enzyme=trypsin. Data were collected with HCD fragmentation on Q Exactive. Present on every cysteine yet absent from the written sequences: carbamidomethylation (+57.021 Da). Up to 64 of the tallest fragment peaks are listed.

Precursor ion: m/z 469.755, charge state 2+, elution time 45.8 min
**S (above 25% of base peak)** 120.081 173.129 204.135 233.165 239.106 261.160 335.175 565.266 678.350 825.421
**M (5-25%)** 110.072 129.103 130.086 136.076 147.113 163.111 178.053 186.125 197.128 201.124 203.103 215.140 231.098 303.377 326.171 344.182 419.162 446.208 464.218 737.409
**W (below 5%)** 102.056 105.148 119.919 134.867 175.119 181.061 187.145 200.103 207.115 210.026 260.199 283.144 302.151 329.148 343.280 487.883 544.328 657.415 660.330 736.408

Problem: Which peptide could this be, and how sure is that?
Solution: LFITEMGK
Certainty: 0.99

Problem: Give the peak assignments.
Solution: 102.056 immonium E, 120.081 immonium F, 129.103 y1-18, 130.086 y1-17, 147.113 y1, 186.125 y2-18, 187.145 internal IT-28, 197.128 internal IT-18, 203.103 internal TE-28, 204.135 y2, 215.140 internal IT, 231.098 internal TE, 233.165 a2, 261.160 b2, 326.171 internal ITE-18, 335.175 y3, 344.182 internal ITE, 419.162 internal TEMG, 446.208 y4-18, 464.218 y4, 565.266 y5, 678.350 y6, 825.421 y7